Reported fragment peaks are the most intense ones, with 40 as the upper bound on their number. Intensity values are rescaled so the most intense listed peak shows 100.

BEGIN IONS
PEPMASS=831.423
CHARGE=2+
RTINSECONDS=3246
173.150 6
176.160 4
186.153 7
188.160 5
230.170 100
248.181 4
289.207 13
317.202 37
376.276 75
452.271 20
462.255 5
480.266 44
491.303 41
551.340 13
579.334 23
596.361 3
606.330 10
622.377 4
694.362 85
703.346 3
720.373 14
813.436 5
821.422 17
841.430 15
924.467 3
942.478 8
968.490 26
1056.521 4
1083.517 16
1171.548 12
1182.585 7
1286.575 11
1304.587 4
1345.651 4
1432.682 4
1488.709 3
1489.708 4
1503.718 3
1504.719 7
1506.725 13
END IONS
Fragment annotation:
230.170 tag ion
289.207 a1
317.202 b1
376.276 y1
452.271 a2
462.255 b2-H2O
480.266 b2
491.303 y2
551.340 a3
579.334 b3
606.330 y3
694.362 b4
703.346 y4-NH3
720.373 y4
813.436 a5
821.422 y5
841.430 b5
924.467 b6-H2O
942.478 b6
968.490 y6
1056.521 b7
1083.517 y7
1171.548 b8
1182.585 y8
1286.575 b9
1345.651 y9
Putative peptide: (+229.16)-SYVDFTNDDK(+229.16), very strong
Mods: a TMT 6/10/11-plex tag on the N-terminus and a TMT 6/10/11-plex tag on K10
Formula: C68[13C]8H114N14[15N]2O25
Calculated monoisotopic mass: 1660.8350 Da
Bonds covered: 9 of 9
Observed mass: 1660.831 Da
Order taken from the database: none

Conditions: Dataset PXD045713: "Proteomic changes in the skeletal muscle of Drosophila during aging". This sample is of Drosophila melanogaster origin. Sample details: run type: fraction series; strain: w1118; material: thorax (skeletal muscle), male; mixed conditions: age 1 week and 8 weeks; fraction: 12. Proteolytic enzyme: trypsin. Spectra were acquired by HCD fragmentation; the instrument was Orbitrap Fusion.